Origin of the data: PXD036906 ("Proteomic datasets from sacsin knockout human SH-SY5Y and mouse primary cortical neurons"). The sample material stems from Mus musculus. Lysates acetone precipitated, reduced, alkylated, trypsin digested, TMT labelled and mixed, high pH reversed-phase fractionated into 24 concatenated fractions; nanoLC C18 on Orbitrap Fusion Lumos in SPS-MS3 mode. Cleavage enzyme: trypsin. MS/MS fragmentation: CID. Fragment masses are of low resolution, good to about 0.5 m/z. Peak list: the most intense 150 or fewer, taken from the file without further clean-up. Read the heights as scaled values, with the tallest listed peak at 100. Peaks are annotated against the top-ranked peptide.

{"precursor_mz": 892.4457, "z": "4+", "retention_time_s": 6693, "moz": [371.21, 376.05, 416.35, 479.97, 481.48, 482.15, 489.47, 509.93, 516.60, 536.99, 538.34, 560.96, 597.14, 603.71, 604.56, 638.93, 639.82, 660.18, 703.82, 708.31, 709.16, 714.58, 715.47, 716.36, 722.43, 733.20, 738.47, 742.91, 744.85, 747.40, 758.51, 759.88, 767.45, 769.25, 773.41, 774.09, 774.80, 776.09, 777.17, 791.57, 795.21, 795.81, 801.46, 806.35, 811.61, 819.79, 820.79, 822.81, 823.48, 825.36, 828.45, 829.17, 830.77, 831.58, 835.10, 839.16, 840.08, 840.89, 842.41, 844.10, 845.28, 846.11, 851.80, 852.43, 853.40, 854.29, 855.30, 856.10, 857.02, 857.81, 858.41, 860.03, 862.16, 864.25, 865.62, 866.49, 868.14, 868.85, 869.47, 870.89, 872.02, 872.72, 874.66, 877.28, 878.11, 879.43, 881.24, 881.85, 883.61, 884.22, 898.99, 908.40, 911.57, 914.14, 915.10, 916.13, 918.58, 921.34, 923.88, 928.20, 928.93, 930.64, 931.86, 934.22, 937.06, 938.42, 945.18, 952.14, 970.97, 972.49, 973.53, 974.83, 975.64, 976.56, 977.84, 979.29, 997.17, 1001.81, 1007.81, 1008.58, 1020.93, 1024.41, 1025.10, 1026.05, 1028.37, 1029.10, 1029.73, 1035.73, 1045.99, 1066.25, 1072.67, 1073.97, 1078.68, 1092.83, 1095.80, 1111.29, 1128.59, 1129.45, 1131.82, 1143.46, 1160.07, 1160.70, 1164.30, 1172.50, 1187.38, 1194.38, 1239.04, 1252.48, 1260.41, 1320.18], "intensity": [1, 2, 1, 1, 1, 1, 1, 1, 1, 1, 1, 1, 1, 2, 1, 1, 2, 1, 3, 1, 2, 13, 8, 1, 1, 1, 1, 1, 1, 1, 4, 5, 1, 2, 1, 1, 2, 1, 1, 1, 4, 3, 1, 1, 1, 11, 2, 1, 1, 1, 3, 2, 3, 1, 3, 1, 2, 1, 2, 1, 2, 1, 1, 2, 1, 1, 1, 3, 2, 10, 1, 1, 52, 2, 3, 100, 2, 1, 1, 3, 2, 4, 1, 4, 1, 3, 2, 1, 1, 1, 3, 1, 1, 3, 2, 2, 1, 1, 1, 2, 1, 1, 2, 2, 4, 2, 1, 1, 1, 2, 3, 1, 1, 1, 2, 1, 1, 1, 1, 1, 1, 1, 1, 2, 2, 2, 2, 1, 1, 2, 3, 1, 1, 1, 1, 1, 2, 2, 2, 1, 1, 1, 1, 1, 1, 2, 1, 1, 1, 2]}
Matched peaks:
mz,ion
862.16,y5
937.06,b15^2
972.49,b16^2
1029.10,b17^2
Peptide call: (+229.16)-C(+57.02)FGFVSYDNPVSAQAAIQAMNGFQIGM(+57.02)K(+229.16)
P(correct): 0.25
Also possible: (+229.16)-C(+57.02)FGFVSYDNPVSAQAAIQAM(+57.02)NGFQIGMK(+229.16) (0.05); something else (0.70)
Observed mass: 3565.754 Da